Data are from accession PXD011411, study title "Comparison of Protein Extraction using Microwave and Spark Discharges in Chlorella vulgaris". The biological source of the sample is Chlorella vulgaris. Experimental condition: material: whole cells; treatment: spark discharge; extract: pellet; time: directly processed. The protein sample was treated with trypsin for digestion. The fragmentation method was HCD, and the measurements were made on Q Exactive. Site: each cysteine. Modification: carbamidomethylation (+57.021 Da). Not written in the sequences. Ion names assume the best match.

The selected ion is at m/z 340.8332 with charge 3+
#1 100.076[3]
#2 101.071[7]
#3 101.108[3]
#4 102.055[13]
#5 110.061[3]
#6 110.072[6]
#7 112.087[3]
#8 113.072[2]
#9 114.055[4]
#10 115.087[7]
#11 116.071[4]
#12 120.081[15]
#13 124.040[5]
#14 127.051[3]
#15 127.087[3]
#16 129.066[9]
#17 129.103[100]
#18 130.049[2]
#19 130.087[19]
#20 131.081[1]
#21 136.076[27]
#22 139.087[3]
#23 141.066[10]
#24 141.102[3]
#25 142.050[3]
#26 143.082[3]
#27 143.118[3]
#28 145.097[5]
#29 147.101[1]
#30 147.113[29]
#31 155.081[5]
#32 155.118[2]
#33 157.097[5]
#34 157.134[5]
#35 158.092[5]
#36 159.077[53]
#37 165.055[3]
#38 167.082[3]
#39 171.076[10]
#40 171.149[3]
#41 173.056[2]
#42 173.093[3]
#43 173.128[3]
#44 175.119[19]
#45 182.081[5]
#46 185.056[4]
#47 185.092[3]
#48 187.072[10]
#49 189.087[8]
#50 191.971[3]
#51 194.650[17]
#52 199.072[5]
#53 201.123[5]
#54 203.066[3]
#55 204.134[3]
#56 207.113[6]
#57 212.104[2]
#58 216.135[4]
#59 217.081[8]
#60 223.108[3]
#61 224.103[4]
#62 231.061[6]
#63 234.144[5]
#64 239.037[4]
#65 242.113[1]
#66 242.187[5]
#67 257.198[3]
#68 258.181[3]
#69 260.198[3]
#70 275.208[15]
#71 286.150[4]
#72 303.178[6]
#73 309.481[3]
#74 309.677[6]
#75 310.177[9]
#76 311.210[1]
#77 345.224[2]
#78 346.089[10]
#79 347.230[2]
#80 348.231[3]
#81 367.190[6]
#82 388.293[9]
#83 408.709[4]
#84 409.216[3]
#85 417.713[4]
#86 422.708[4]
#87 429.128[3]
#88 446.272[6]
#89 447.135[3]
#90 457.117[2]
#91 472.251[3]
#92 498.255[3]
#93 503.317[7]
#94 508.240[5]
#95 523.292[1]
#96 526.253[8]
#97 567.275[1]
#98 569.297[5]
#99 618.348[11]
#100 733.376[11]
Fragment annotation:
- y1 +K, 147.113
- y2 +K, 275.208
- y3 +L, 388.293
- y3^2+, 194.650
- y4 +D, 503.317
- y5 +D, 618.348
- y5^2+, 309.677
- y6 +D, 733.376
- y6^2+, 367.190
- y7^2+ +T, 417.713
- b2 +DA, 187.072
- y1-18, 129.103
- y1-17, 130.087
- y2-18, 257.198
- y2-17, 258.181
- y7-18^2+, 408.709
- a2, 159.077
- internal DDD, 346.089
- internal TDDD, 447.135
- K immonium, 101.108
Ranking: {"DATDDDLKK": 0.99}
Modifications: none
Monoisotopic mass: 1019.4771 Da
Precursor mass error: +0.6 ppm
Bond coverage: 7 of 8
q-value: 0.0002
Protein's organism: Chlorella vulgaris
Precursor neutral mass: 1019.478 Da
Residues whose order the peaks leave open: D1-A2